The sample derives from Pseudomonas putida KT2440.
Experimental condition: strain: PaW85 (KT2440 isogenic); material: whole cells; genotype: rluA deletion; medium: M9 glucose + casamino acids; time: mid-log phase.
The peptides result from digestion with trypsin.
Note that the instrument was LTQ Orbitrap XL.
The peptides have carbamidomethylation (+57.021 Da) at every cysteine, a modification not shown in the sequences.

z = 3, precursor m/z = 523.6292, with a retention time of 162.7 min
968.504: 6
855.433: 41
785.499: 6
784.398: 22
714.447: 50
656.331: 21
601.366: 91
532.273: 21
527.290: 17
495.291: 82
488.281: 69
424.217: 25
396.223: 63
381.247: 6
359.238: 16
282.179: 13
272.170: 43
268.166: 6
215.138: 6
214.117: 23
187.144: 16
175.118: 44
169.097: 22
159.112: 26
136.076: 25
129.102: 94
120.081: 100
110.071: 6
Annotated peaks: y1 (175.118), y3 (359.238), y4 (488.281), y5 (601.366), y6 (714.447), y7 (785.499), b5 (527.290), b6 (656.331), b7 (784.398), b8 (855.433), b9 (968.504)
Sequence: GRVVDEQALIEALR, almost certain
Mods: none; Chemical formula: C67H117N21O22; Monoisotopic mass: 1567.8682 Da; Mass error: -1.5 ppm; Bonds covered: 8 of 13; From protein: Phosphonate dehydrogenase (ptxD, Q88HI1); Position in protein: 238-251; Observed mass: 1567.866 Da